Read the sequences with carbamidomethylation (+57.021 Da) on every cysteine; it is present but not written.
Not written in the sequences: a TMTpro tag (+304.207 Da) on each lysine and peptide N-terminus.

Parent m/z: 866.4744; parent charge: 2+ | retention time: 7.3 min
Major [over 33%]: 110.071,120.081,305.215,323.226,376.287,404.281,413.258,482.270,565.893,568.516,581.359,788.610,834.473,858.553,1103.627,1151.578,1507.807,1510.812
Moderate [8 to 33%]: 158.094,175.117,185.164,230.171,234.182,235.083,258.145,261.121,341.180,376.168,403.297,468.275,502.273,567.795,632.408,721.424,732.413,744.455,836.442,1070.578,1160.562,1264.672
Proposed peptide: VIGM[Oxidation]SVYYPQVR
Probability: 0.90
Formula: C73[13C]7H127N17[15N]2O21S
Monoisotopic mass: 1730.9350 Da
Precursor error: -0.4 ppm
Cleavages seen: 4 of 11
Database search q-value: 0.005
Organism: Homo sapiens
Stretches of unproven order: I2-M4, S5-Y7, Y8-V11
Interpreted peaks:
- 158.094: y1-17
- 175.117: y1
- 305.215: whole tag
- 376.287: a1
- 404.281: b1
- 482.270: y4-17
- 721.424: b4
- 744.455: b5-64
- 834.473: precursor-64(2+)
- 1070.578: b7
- 1151.578: y10-64
- 1264.672: y11-64

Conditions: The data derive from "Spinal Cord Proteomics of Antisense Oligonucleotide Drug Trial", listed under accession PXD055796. Sample origin: Homo sapiens. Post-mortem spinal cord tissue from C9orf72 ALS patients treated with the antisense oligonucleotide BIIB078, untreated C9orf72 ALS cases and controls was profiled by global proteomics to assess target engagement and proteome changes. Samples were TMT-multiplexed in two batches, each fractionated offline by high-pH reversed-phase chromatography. Enzymatic digestion was performed using trypsin. Mass spectrometer: Orbitrap Astral. Fragmentation method: HCD.